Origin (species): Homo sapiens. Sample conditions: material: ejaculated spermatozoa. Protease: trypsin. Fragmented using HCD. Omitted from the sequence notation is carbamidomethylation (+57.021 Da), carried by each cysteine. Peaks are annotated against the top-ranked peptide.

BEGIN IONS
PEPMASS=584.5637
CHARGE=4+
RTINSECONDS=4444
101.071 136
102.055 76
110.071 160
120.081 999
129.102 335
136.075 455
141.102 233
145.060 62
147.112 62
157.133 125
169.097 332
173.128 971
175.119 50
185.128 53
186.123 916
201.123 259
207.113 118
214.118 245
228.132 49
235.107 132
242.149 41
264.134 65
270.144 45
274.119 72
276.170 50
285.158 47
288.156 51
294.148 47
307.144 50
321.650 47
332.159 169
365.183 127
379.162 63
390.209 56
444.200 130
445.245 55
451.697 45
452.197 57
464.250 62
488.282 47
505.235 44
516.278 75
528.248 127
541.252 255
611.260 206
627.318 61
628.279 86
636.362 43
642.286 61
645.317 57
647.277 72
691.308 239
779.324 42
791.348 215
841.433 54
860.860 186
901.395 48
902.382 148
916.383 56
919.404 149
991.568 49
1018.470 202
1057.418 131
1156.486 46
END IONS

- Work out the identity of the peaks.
  - 147.11: y1 +K
- 307.14: y2 +C
- 444.20: y3 +H
- 541.25: y4 +P
- 628.28: y5 +S
- 791.35: y6 +Y
- 919.40: y7 +Q
- 1018.47: y8 +V
- 214.12: b2 +NV
- 285.16: b3 +A
- 129.10: y1-18
- 611.26: y5-17
- 901.40: y7-18
- 902.38: y7-17
- 451.70: y7-17^2+
- 186.12: a2
- 157.13: int(AI-28)
- 173.13: int(IS-28)
- 185.13: int(AI)
- 201.12: int(IS)
- 228.13: int(VQ)
- 270.14: int(ISS-18)
- 276.17: int(FK)
- 288.16: int(ISS)
- 379.16: int(QYS)
- 445.25: int(LMIS)
- 101.07: imm Q
- 110.07: imm H
- 120.08: imm F
- 136.08: imm Y

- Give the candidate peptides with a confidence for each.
  NVAIFKLMISSIVQYSPHCK
Est. probability: 0.99

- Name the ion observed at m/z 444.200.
  It is y3 at m/z 444.200: the last 3 residues (HCK), charge 1+.

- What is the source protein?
  L-lactate dehydrogenase A-like 6B (LDHAL6B, Q9BYZ2), residues 162 to 181.